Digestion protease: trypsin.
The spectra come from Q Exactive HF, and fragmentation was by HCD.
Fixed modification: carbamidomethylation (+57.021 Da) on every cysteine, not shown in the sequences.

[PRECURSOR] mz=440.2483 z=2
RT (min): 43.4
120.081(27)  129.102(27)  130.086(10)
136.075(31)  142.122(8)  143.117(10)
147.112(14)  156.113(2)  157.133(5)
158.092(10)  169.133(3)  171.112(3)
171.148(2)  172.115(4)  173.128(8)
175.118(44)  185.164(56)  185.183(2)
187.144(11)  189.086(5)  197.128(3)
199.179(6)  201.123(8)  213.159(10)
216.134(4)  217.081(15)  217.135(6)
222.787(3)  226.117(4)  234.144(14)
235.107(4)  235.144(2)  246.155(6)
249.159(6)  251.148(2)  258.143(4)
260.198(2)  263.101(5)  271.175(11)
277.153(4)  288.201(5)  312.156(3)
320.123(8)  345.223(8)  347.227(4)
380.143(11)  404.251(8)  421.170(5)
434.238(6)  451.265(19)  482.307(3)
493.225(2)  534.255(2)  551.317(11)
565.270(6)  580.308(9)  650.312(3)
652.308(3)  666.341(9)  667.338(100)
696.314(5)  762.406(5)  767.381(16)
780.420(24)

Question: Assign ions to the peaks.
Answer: 175.118: y1 +R, 288.201: y2 +L, 451.265: y3 +Y, 580.308: y4 +E, 667.338: y5 +S, 780.420: y6 +L, 213.159: b2 +VL, 158.092: y1-NH3, 271.175: y2-NH3, 434.238: y3-NH3, 650.312: y5-NH3, 762.406: y6-H2O, 185.164: a2, 173.128: int LS-CO, 189.086: int SE-CO, 201.123: int LS, 217.081: int SE, 249.159: int YL-CO, 277.153: int YL, 380.143: int SEY, 493.225: int LSEY, 136.075: imm(Y)

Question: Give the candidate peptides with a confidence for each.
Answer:
* VLSEYLR - firm, 99%

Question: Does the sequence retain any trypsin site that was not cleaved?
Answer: Zero.

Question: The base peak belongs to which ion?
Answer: What appears at m/z 667.338 is y5, namely the last 5 residues (SEYLR), charge 1+.